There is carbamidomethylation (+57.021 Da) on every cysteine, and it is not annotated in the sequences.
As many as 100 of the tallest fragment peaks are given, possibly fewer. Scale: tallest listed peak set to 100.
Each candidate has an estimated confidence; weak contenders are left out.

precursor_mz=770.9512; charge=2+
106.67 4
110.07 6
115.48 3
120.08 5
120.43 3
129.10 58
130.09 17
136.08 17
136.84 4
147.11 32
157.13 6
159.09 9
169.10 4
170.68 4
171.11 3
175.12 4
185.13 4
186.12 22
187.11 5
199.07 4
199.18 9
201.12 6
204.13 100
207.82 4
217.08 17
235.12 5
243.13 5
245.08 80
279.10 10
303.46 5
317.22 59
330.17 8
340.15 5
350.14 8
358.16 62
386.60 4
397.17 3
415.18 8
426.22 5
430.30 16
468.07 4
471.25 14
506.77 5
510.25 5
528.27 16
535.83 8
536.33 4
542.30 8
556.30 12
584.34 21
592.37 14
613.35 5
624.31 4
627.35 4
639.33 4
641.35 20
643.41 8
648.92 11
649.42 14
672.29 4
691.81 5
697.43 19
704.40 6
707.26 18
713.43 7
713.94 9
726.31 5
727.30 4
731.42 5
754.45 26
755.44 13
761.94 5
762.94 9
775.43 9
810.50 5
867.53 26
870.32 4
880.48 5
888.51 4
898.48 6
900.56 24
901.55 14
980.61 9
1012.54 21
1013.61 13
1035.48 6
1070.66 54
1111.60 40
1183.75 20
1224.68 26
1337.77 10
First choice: DELLGLKENVIIGK
How sure: firm
PTMs: none
Molecular formula: C69H121N17O22
Calculated mass: 1539.8872 Da
Precursor mass error: +0.4 ppm
Bonds covered: 12 of 13
Protein match: DNA-directed RNA polymerase subunit beta' (rpoC, A0ABM5M3F4)
Residues: 1156-1169
Taxon: Bacillus atrophaeus
Order taken from the database: K7-E8
Annotation: [(129.10, "y1-18"), (130.09, "y1-17"), (147.11, "y1"), (171.11, "internal-LG"), (186.12, "y2-18"), (187.11, "y2-17"), (204.13, "y2"), (217.08, "a2"), (243.13, "internal-EL"), (245.08, "b2"), (317.22, "y3"), (330.17, "a3"), (340.15, "b3-18"), (358.16, "b3"), (430.30, "y4"), (471.25, "b4"), (506.77, "b9(2+)"), (510.25, "b5-18"), (528.27, "b5"), (535.83, "y10(2+)"), (556.30, "b10(2+)"), (592.37, "y11(2+)"), (641.35, "b6"), (643.41, "y6"), (648.92, "y12(2+)"), (649.42, "y12(2+) M+1"), (713.43, "y13(2+)"), (713.94, "y13(2+) M+1"), (754.45, "y7-18"), (755.44, "y7-17"), (761.94, "precursor-18(2+)"), (880.48, "b8-18"), (898.48, "b8"), (900.56, "y8"), (1012.54, "b9"), (1070.66, "y10"), (1111.60, "b10"), (1183.75, "y11"), (1224.68, "b11"), (1337.77, "b12")]

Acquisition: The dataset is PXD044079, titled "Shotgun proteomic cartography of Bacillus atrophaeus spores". The material is from Bacillus atrophaeus ATCC 9372. Experimental condition: strain: ATCC 9372; material: spores; extract: SDS-PAGE single band, trypsin digest. The digesting enzyme was trypsin. Tandem mass spectra were obtained on Q Exactive HF.